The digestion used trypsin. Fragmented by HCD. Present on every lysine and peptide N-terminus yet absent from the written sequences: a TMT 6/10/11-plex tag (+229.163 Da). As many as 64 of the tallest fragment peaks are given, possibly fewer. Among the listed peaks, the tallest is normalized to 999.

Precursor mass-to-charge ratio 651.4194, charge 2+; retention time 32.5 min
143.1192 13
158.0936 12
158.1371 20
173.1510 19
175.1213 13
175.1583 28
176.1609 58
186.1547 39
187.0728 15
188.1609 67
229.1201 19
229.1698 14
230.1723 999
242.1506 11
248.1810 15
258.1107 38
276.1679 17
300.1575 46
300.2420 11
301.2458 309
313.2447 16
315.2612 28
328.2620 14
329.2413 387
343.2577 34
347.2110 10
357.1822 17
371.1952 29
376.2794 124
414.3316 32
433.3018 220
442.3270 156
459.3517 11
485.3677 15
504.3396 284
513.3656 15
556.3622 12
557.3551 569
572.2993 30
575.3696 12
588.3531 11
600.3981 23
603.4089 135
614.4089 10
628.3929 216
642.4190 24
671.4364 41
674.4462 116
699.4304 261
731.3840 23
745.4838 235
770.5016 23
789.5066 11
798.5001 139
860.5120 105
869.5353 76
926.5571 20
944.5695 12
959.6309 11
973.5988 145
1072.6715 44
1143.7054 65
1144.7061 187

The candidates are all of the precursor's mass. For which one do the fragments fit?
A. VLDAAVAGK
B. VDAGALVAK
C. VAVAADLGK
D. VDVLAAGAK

Selected: A, VLDAAVAGK. Matched fragment ions of the b and y series: 16 for A, 4 for B, 6 for C and 7 for D.

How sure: confident
Explained peaks: 230.1723 is intact tag, 557.3551 is b3, 329.2413 is b1, 301.2458 is a1, 504.3396 is y3, 699.4304 is b5, 745.4838 is y6, 433.3018 is y2, 628.3929 is b4, 442.3270 is b2, 973.5988 is y8, 798.5001 is b6, 603.4089 is y4, 376.2794 is y1, 674.4462 is y5, 860.5120 is y7, 869.5353 is b7, 300.1575 is int LDA, 671.4364 is a5, 258.1107 is int DAA, 414.3316 is a2, 371.1952 is int LDAA, 642.4190 is prec-H2O++, 770.5016 is a6, 600.3981 is a4, 926.5571 is b8, 229.1201 is int LD, 357.1822 is int DAAV, 187.0728 is int DA, 242.1506 is int AAV